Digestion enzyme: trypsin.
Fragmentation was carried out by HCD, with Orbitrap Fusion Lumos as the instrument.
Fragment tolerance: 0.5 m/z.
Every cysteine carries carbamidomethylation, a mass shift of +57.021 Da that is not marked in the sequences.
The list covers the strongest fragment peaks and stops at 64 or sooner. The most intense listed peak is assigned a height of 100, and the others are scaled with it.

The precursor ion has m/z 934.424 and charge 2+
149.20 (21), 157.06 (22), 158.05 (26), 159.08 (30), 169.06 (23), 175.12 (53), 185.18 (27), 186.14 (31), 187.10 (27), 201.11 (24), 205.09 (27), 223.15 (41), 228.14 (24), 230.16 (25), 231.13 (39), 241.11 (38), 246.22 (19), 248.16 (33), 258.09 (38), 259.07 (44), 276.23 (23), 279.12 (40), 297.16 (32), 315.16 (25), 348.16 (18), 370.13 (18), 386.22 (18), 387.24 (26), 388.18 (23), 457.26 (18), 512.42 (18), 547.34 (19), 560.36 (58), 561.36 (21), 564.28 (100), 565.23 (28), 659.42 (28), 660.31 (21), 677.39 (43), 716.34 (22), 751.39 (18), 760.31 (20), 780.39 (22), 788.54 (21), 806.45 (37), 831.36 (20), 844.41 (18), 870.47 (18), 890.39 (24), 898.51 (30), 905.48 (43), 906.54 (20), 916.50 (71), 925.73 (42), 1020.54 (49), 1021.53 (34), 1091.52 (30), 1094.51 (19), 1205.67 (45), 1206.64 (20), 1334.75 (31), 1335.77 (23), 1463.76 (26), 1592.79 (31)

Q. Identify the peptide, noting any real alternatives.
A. QFEEENADVELPYER - 0.99

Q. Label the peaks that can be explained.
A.
y4 564.28
y1 175.12
y8 1020.54
y10 1205.67
b2-NH3 259.07
y7 905.48
y5 677.39
p-H2O++ 925.73
b2-H2O 258.09
y6 806.45
y8 13C 1021.53
a2 248.16
y13 1592.79
y11 1334.75
y9 1091.52
y4 13C 565.23
y5-H2O 659.42
y12 1463.76
y1-NH3 158.05
b3-H2O 387.24
y11 13C 1335.77
b2 276.23
y1-H2O 157.06
y10 13C 1206.64
b6-NH3 760.31
y7 13C 906.54
b7-NH3 831.36
y4-NH3 547.34
y14++ 870.47

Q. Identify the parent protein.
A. Transmembrane protein (Tb11.01.4190, Q382U4), residues 165 to 179.